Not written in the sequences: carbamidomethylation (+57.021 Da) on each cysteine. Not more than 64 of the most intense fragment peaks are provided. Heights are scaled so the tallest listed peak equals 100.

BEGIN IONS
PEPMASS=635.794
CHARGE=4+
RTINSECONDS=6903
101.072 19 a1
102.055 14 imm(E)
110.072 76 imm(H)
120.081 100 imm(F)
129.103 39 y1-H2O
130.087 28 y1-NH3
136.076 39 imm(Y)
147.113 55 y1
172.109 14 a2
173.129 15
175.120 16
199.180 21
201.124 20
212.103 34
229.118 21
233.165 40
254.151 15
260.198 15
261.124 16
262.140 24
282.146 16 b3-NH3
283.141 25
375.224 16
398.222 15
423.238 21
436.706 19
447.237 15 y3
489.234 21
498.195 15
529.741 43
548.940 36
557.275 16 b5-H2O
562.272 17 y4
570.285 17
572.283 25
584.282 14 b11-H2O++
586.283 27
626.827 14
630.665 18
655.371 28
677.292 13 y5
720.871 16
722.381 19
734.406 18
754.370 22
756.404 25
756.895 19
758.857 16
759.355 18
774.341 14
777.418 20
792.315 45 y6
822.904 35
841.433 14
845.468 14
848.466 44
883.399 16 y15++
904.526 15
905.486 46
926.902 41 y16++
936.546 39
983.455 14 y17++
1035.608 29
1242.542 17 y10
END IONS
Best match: QAVEFLSSEGHIYSTVDDDHYK
ID confidence: high, 90%
Close rivals: none
Intensity explained: 38%; Cleavages seen: 9 of 21; Order taken from the database: Q1-F5, S8-I12, Y13-V16, H20-Y21

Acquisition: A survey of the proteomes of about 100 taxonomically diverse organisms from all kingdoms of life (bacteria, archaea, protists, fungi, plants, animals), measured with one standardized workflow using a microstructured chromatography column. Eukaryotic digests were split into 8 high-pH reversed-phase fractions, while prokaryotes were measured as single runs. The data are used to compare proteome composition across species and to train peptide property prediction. Recorded for this sample: organism: Gallus gallus; fraction: high-pH fraction 7. Cleaved with trypsin. Mass spectrometer Q Exactive, fragmentation HCD.